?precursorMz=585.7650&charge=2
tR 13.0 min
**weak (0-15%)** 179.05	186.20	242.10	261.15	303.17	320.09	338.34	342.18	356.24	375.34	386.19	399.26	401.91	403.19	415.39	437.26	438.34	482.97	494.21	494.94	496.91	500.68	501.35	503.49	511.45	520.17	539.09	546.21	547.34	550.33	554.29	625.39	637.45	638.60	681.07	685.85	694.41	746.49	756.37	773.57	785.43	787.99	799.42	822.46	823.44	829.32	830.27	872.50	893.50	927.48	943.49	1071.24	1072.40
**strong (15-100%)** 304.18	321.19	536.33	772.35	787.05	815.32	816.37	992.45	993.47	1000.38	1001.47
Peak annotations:
m/z 179.05: y_1 +C(+57.02)
m/z 342.18: y_2 +Y
m/z 399.26: y_3 +G
m/z 546.21: y_4 +F
m/z 815.32: y_7 +PGD
m/z 943.49: y_8 +K
m/z 1000.38: y_9 +G
m/z 500.68: y_9^2
m/z 536.33: y_10^2 +A
m/z 356.24: b_4
m/z 625.39: b_7 +PGD
m/z 772.35: b_8 +F
m/z 829.32: b_9 +G
m/z 992.45: b_10 +Y
m/z 338.34: b_4-H2O
m/z 547.34: y_4 isotope
m/z 816.37: y_7 isotope
m/z 830.27: b_9 isotope
m/z 993.47: b_10 isotope
m/z 1001.47: y_9 isotope
Candidate sequences:
1. VAGKPGDFGYC(+57.02) (confident)
Mass error: -1.8 ppm
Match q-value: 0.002
Organism: Homo sapiens
Measured neutral mass: 1169.515 Da
Termini: one end was not made by the enzyme
Order not fixed by the main ion series: P5-D7

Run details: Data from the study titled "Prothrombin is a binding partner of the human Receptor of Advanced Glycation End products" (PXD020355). Taxonomy: Homo sapiens. The enzyme used for digestion was chymotrypsin. MS instrument: LTQ Orbitrap | fragmentation: CID. Low-resolution MS/MS; allow 0.5 m/z on fragment masses.